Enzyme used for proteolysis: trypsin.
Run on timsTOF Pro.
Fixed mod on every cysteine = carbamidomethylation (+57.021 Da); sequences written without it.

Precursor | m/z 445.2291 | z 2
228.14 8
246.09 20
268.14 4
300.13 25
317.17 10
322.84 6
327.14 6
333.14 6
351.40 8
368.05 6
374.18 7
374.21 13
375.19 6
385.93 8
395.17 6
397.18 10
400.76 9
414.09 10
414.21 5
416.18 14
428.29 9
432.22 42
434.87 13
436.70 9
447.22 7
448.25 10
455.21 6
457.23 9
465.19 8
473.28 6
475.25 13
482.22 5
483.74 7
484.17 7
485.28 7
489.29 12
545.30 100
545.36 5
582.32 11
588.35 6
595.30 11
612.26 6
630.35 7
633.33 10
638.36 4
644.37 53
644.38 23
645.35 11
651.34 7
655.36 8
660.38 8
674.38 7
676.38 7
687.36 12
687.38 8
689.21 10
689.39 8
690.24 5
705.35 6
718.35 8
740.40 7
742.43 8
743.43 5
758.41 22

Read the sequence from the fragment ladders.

From precursor m/z 445.2291 and charge 2+, the neutral mass comes to 888.444 Da.

y series, C-terminal residue first, counted from water plus a proton (19.018):
y? 375.19: +356.17 = an unresolved gap
y? 432.22: +57.03 = G
y? 545.30: +113.08 = L/I
y? 644.37: +99.07 = V
y? 758.41: +114.04 = N
Step from the final y ion to the whole peptide (MH+): 131.04 = M

Partial sequence: MNVLG{356.17}. L is written for L/I.

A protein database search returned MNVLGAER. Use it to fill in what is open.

356.17: AER, 356.181 by calculation
Its calculated mass is 888.449 Da, and the precursor gives 888.444.

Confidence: 0.99
Marked peaks: 545.30: y5+, 644.37: y6+, 432.22: y4+, 758.41: y7+, 246.09: b2+, 317.17: a3+, 740.40: y7-H2O+, 327.14: b3-H2O+, 375.19: y3+, 414.21: y4-H2O+